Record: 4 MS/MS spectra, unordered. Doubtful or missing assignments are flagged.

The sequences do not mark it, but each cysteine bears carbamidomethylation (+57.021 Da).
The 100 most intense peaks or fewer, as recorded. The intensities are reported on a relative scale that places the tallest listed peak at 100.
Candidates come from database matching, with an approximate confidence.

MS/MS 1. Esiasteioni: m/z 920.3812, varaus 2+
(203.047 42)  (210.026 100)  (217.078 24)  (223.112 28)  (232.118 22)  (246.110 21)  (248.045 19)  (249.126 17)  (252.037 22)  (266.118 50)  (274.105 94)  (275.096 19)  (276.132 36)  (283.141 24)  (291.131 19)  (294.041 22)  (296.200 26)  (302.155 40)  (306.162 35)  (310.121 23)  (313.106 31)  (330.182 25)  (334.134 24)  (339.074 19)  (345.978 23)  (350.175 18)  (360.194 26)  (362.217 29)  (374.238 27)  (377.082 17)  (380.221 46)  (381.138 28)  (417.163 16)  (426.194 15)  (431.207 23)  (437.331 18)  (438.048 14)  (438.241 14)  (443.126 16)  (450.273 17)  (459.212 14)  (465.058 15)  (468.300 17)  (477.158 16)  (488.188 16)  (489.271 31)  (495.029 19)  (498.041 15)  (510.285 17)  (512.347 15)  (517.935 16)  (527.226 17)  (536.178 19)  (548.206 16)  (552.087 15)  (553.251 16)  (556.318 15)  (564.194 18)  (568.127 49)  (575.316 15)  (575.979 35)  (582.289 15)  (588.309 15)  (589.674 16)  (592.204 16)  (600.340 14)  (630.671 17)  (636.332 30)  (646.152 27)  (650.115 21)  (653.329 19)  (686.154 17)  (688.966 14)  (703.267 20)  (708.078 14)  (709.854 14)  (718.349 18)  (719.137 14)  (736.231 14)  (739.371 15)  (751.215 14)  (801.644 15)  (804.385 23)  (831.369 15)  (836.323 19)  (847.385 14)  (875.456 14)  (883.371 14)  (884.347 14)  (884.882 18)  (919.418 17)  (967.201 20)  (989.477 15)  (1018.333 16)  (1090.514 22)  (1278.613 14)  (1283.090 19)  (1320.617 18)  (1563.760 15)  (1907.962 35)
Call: ADSYESM[+15.9949]MSWFDNLK - possible / ADSYESMM[+15.9949]SWFDNLK - possible
These differ only in where the modification sits.
Protein: Phosphatidylinositol 4,5-bisphosphate-binding protein SLM1 (SLM1, P40485)
Organism: Saccharomyces cerevisiae
Peak labels under the best match: y3 at 374.238, y4 at 489.271, y5 at 636.332, b3 at 274.105, b9 at 1018.333, y6-H2O at 804.385, b5-H2O at 548.206, a3 at 246.110

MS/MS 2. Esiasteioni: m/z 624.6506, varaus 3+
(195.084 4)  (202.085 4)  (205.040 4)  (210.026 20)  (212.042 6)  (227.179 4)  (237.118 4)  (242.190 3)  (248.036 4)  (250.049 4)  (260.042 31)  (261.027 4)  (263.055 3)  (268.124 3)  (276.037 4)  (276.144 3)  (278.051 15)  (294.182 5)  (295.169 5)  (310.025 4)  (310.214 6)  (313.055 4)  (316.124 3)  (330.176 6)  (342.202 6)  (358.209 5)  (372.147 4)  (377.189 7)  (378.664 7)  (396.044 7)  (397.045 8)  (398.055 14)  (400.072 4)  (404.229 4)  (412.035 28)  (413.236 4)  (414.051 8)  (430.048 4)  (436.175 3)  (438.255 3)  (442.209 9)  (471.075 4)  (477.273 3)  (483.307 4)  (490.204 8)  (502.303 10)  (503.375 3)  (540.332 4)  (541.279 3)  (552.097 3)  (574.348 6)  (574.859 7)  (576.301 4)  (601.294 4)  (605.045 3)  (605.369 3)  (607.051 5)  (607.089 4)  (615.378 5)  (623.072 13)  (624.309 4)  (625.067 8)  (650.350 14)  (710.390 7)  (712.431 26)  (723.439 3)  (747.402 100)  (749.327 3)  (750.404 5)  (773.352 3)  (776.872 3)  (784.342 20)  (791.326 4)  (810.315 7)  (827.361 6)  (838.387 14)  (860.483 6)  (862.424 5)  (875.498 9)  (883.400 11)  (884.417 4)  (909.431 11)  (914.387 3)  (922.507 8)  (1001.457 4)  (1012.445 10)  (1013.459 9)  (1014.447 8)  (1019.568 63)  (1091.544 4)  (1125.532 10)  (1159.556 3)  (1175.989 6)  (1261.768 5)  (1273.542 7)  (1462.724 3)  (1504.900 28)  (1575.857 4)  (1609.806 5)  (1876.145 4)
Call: MRSDFFVEIPFGGIEK - probable
PTMs: none
Calculated monoisotopic mass: 1870.9288 Da
Mass error: +0.6 ppm
Protein: rRNA methyltransferase 1, mitochondrial (MRM1, P25270)
Organism: Saccharomyces cerevisiae
Order not shown by the fragments: M1-D4, F11-K16
Peak labels: y6 at 650.350, y7 at 747.402, y8 at 860.483, b4 at 490.204, b6 at 784.342, b7 at 883.400, b7(2+) at 442.209, b8 at 1012.445, b9 at 1125.532, y15-NH3(2+) at 862.424, VEI internal at 342.202, IPF internal at 358.209, PFGGIE internal at 601.294

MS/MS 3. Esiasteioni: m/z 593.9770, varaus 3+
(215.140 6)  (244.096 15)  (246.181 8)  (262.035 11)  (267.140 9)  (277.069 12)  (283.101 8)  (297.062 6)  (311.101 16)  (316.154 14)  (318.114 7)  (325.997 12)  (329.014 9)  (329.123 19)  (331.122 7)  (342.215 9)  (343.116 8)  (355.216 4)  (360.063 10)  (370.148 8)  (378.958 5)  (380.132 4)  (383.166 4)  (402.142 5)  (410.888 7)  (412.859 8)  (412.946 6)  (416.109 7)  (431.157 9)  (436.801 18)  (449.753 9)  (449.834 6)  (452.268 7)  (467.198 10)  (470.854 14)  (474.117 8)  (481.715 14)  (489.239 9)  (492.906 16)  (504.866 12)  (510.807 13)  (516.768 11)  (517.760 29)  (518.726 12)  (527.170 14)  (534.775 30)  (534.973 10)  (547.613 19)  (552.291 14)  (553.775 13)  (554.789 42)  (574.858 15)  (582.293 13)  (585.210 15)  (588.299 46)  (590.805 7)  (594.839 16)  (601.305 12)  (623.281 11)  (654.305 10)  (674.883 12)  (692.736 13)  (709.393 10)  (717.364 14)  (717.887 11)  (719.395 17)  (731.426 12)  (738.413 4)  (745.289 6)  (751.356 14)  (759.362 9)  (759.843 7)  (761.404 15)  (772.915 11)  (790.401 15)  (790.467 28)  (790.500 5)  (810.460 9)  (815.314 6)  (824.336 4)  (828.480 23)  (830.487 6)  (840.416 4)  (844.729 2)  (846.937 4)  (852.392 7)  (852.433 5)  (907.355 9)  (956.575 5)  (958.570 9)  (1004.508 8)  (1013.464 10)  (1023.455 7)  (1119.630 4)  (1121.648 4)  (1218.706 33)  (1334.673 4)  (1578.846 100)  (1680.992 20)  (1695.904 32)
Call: SNGSSEVYKPKEEVVK - confident
PTMs: none
Calculated monoisotopic mass: 1778.9050 Da
Mass error: +2.3 ppm
Protein: Small ribosomal subunit protein uS11m (MRPS18, P42847)
Organism: Saccharomyces cerevisiae
Order not shown by the fragments: S5-E6, K11-V14, V15-K16
Peak labels: y2 at 246.181, y6 at 731.426, y7 at 828.480, y8 at 956.575, y9 at 1119.630, y10 at 1218.706, y12(2+) at 717.887, y13(2+) at 761.404, y14 at 1578.846, y15(2+) at 846.937, b8 at 824.336, y7-H2O at 810.460, b14-NH3(2+) at 759.362, precursor-NH3(3+) at 588.299

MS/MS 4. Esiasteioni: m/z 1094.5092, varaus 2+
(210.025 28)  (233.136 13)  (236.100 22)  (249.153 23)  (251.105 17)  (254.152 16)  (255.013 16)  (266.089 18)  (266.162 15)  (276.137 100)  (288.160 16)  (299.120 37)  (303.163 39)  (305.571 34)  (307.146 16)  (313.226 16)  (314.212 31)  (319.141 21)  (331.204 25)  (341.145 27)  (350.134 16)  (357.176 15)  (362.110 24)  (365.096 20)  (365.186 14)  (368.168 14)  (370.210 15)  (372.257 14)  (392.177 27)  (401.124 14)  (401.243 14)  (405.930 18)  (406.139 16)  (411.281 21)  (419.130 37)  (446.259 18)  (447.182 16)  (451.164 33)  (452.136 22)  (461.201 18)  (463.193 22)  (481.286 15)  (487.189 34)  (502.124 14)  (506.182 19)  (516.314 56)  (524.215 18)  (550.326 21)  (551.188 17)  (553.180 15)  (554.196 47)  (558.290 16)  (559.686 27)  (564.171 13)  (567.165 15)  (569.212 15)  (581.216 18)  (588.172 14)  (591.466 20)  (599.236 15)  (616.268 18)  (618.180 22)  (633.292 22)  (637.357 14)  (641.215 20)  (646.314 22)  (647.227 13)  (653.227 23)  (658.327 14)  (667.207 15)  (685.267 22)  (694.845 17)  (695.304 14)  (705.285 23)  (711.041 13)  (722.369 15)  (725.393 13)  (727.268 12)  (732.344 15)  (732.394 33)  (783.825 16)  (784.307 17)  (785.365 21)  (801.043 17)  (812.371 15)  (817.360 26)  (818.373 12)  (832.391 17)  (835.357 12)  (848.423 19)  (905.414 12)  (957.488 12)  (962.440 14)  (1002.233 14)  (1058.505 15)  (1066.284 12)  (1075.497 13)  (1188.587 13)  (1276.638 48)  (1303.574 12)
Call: AFGMDDYLSLLDDSEQQIK - possible
Peak labels: y4 at 516.314, y6 at 732.394, y8 at 962.440, b3 at 276.137, y9-NH3 at 1058.505

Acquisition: The sample is from Saccharomyces cerevisiae. The proteins underwent trypsin digestion. Measurements were performed with impact II as the instrument. The software merged each recognised isotope cluster into one peak at charge 1.